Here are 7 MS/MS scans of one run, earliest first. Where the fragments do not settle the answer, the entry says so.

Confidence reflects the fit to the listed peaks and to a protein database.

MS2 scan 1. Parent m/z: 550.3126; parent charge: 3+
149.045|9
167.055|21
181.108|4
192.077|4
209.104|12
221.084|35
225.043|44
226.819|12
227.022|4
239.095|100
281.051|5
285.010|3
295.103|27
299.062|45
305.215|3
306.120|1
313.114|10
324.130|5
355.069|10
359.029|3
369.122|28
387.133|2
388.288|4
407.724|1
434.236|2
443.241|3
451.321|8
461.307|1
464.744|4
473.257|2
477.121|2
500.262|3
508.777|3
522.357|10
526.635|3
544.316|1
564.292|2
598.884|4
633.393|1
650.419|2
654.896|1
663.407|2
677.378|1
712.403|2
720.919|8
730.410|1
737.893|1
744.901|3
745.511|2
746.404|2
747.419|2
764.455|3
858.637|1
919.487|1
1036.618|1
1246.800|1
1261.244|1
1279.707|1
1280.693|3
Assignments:
181.108 a(2)
209.104 b(2)
305.215 cleaved tag
306.120 b(3)-H2O
324.130 b(3)
434.236 b(5)-H2O++
443.241 b(5)++
451.321 y(1)
500.262 b(6)++
522.357 y(2)
526.635 y(8)+++
544.316 precursor-H2O+++
564.292 b(7)++
598.884 y(5)++
633.393 y(3)-NH3
650.419 y(3)
654.896 y(6)-NH3++
663.407 y(6)++
712.403 y(7)-NH3++
720.919 y(7)++
764.455 y(4)
Peptide call: AHDEK(tmtpro)NQAK(tmtpro) (firm, 99%)
Precursor error: -1.8 ppm
Bonds covered: 8 of 8
Source protein: Small ribosomal subunit protein uS17 (rpsQ, Q6MJ23)
Residues: 51-59
Protein's organism: Bdellovibrio bacteriovorus

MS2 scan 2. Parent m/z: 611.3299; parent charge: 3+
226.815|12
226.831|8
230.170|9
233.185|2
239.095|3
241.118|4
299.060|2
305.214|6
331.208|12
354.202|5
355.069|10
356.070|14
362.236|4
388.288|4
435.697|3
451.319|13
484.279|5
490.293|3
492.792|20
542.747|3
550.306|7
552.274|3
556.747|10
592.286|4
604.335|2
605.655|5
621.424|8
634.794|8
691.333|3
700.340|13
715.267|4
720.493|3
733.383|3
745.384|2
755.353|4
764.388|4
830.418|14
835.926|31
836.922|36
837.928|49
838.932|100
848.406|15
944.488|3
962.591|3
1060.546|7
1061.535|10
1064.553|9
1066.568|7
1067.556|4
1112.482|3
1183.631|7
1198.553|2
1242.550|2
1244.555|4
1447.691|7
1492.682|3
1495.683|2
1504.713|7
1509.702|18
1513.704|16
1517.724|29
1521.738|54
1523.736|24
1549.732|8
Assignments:
305.214 cleaved tag
362.236 b(1)
451.319 y(1)
490.293 b(2)
550.306 y(7)++
604.335 b(3)
605.655 precursor-NH3+++
621.424 y(3)
720.493 y(4)
733.383 b(4)
962.591 y(6)
1112.482 b(7)
Peptide call: (tmtpro)-GQNEDQNVGIK(tmtpro) with a sodium ion in place of a proton (+21.982 Da) (unlocalised) (tentative, 40%)

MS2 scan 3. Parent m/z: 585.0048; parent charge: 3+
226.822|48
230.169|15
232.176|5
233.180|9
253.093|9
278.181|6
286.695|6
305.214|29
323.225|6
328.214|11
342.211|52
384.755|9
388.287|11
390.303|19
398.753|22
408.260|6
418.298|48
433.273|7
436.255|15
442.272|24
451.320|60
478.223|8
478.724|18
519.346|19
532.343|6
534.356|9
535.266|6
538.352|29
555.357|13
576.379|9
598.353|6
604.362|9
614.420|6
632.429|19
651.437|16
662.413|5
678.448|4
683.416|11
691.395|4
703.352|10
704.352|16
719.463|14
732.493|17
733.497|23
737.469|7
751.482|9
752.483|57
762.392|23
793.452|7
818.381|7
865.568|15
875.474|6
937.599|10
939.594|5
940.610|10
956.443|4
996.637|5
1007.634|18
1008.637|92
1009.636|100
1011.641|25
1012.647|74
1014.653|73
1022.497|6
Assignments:
278.181 b(2)++
305.214 cleaved tag
342.211 b(3)++
398.753 b(4)++
442.272 b(1)
451.320 y(1)
534.356 y(2)-CH4SO
555.357 b(2)
598.353 y(2)
683.416 b(3)
Peptide call: (tmtpro)-HLQLVMQ(deam)M(ox)K(tmtpro) (good, 90%)
Precursor error: +0.1 ppm
Bonds covered: 6 of 8
Source protein: Ferrous iron transport protein B (feoB, Q6MLY6)
Residues: 111-119
Protein's organism: Bdellovibrio bacteriovorus

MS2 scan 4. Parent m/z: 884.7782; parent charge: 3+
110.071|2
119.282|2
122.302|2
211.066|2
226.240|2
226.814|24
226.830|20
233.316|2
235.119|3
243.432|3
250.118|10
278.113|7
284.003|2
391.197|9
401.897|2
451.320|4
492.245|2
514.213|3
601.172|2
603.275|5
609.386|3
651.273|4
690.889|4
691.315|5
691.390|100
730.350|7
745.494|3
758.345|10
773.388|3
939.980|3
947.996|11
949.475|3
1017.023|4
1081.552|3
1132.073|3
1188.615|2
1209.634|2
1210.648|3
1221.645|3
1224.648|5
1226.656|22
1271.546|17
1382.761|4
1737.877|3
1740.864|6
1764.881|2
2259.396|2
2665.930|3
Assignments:
110.071 imm H
235.119 int HP
250.118 a(2)
278.113 b(2)
391.197 b(3)
451.320 y(1)
492.245 b(4)
514.213 int PEATD
603.275 b(5)-H2O
609.386 y(3)
691.390 y(9)++
730.350 a(6)
758.345 b(6)
773.388 int PRDYLQ
947.996 y(14)++
1271.546 b(11)
Peptide call: NYLTEHPEATDPRDYLQSAK(tmtpro) (good, 90%)
Precursor error: -0.9 ppm
Bonds covered: 7 of 19

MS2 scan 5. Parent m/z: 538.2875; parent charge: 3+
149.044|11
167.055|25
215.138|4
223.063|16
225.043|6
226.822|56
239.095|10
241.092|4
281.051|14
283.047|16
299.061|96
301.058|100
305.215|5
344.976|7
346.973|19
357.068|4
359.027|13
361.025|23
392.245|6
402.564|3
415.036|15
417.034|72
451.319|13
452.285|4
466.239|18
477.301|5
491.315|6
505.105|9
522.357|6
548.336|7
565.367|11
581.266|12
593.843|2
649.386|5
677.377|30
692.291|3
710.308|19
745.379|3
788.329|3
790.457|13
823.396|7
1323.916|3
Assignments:
305.215 cleaved tag
392.245 b(1)
466.239 y(3)
491.315 b(2)
548.336 b(3)
581.266 y(4)
649.386 a(4)
677.377 b(4)
692.291 y(5)-H2O
710.308 y(5)
790.457 b(5)
823.396 y(6)
Peptide call: (tmtpro)-SVGELLEN(deam)QYR (firm, 98%)
Precursor error: -1.4 ppm
Bonds covered: 8 of 10
Source protein: DNA-directed RNA polymerase subunit beta (rpoB, Q6MJ09)
Residues: 478-488
Protein's organism: Bdellovibrio bacteriovorus

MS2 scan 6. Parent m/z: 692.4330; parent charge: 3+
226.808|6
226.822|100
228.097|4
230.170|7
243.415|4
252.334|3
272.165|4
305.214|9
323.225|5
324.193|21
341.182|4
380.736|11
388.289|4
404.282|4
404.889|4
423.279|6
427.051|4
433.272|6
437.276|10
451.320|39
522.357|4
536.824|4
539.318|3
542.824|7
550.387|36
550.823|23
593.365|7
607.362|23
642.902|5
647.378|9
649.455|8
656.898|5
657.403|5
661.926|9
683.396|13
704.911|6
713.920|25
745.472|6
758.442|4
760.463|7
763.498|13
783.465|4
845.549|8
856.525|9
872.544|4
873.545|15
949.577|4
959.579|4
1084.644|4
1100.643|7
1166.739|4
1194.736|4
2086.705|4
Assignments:
228.097 int P(ox)N
305.214 cleaved tag
324.193 b(3)++
341.182 int IP(ox)N
380.736 b(4)++
437.276 b(5)++
451.320 y(1)
550.387 y(2)
550.823 b(7)++
593.365 y(8)-NH3++
607.362 b(8)++
647.378 b(3)
649.455 y(3)
656.898 b(9)++
657.403 b(9)++ iso1
704.911 b(10)-H2O++
713.920 b(10)++
760.463 b(4)
763.498 y(4)
845.549 a(5)
856.525 b(5)-NH3
873.545 b(5)
1100.643 b(7)
Peptide call: (tmtpro)-RADLIP(ox)NLVNVVK(tmtpro) (fair, 70%)

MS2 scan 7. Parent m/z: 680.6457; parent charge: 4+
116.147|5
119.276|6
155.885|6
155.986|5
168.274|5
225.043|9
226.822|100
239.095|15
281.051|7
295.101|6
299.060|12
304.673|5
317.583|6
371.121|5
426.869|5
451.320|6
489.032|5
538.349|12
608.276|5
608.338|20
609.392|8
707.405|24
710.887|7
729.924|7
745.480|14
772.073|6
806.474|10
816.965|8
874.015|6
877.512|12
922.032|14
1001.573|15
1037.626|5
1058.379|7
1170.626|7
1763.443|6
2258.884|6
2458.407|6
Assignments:
451.320 y(1)
538.349 y(2)
608.338 b(3)
609.392 y(3)
707.405 b(4)
710.887 y(10)++
806.474 b(5)
816.965 y(12)++
877.512 b(6)
922.032 y(14)++
1170.626 y(8)
Peptide call: (tmtpro)-TMAVVAPLVLHLPAEEIASK(tmtpro), carrying a sodium ion in place of a proton (+21.982 Da) at an undetermined site (good, 90%)

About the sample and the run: Proteins were digested with trypsin. Instrument of acquisition: Orbitrap Fusion Lumos.